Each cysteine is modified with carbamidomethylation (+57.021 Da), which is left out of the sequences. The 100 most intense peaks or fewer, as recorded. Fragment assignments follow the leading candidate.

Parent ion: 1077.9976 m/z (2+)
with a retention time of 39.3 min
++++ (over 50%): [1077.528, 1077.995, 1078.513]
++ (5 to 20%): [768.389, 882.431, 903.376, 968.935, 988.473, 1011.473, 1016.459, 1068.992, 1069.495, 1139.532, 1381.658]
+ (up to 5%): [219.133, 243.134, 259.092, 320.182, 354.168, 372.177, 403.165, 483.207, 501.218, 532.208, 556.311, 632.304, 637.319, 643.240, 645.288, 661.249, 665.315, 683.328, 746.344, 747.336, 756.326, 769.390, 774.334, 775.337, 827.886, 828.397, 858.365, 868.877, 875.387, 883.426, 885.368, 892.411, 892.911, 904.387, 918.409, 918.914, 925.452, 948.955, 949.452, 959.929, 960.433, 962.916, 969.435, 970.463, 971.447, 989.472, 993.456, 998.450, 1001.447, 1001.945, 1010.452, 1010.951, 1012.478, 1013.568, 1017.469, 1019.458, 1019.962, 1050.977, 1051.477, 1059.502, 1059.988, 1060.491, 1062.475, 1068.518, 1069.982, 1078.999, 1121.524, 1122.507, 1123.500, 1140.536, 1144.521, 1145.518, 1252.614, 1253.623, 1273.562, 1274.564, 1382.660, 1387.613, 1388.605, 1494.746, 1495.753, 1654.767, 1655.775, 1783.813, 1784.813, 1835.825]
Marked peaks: 219.13 y2 +TV, 320.18 y3 +T, 556.31 y5 +HV, 768.39 y7 +PD, 882.43 y8 +N, 1011.47 y9 +E, 1139.53 y10 +Q, 1252.61 y11 +I, 1381.66 y12 +E, 1494.75 y13 +I, 1654.77 y14 +C, 827.89 y14^2+, 1783.81 y15 +E, 892.41 y15^2+, 948.96 y16^2+ +I, 259.09 b2 +EE, 372.18 b3 +I, 501.22 b4 +E, 661.25 b5 +C, 774.33 b6 +I, 903.38 b7 +E, 1016.46 b8 +I, 1144.52 b9 +Q, 1273.56 b10 +E, 1387.61 b11 +N, 868.88 b14^2+ +PDH, 1835.83 b15 +V, 918.41 b15^2+, 968.94 b16^2+ +T, 1019.46 b17^2+ +T, 993.46 y9-H2O, 1121.52 y10-H2O, 1122.51 y10-NH3, 354.17 b3-H2O, 483.21 b4-H2O, 643.24 b5-H2O, 756.33 b6-H2O, 885.37 b7-H2O, 998.45 b8-H2O, 959.93 b16-H2O^2+, 1010.45 b17-H2O^2+, 746.34 a6, 875.39 a7, 1068.99 parent-H2O^2+, 1078.00 parent^2+, 243.13 internal-EI, 403.17 internal-IEC, 532.21 internal-EIEC, 769.39 y7 isotope, 775.34 b6 isotope, 883.43 y8 isotope, 892.91 y15^2+ isotope, 904.39 b7 isotope, 918.91 b15^2+ isotope, 949.45 y16^2+ isotope, 960.43 b16-H2O^2+ isotope, 969.44 b16^2+ isotope, 1010.95 b17-H2O^2+ isotope, 1012.48 y9 isotope, 1017.47 b8 isotope, 1019.96 b17^2+ isotope, 1069.50 parent-H2O^2+ isotope, 1140.54 y10 isotope, 1145.52 b9 isotope, 1253.62 y11 isotope, 1274.56 b10 isotope, 1382.66 y12 isotope, 1388.61 b11 isotope, 1495.75 y13 isotope, 1655.78 y14 isotope, 1784.81 y15 isotope
Ranked matches:
1) EEIECIEIQENPDHVTTV: 99%
Modified residues: only the fixed ones | Theoretical neutral mass: 2153.9787 Da | Matched intensity: 51% | Cleavages seen: 15 of 17 | Stretches of unproven order: P12-D13

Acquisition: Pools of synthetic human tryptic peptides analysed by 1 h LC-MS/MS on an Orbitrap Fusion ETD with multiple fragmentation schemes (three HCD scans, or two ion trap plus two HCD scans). Sample conditions: run type: standard. Fragmentation | HCD. The sample consists of synthetic peptides.